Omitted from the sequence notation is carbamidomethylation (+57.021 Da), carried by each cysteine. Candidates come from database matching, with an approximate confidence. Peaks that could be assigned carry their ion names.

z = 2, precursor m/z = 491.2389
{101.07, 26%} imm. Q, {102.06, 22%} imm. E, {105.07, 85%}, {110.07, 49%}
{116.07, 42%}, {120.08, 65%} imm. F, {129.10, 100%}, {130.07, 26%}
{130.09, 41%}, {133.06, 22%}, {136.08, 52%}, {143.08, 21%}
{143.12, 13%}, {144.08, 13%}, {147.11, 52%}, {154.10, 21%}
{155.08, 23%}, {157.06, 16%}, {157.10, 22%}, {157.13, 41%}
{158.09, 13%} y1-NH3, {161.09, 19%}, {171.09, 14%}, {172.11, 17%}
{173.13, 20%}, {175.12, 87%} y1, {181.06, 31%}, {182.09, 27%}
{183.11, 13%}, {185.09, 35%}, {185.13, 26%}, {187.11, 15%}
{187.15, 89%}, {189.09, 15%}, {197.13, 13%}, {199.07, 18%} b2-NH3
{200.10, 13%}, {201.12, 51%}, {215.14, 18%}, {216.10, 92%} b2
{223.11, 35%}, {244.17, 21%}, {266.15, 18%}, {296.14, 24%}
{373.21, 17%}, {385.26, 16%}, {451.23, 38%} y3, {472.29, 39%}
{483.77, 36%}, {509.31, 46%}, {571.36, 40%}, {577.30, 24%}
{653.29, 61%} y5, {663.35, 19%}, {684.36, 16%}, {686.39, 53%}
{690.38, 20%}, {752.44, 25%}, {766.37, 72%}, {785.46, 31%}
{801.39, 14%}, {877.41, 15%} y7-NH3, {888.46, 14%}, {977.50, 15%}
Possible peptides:
  SQLSDFER (confidence 98%)
Calculated mass: 980.4563 Da
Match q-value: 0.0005
From protein: Large ribosomal subunit protein eL14 (RPL14, A0A1D8PFL9)
Precursor neutral mass: 980.463 Da

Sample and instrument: Sample species: Candida albicans. The digest was prepared with trypsin. Spectra were acquired by HCD fragmentation; the instrument was LTQ Orbitrap Elite.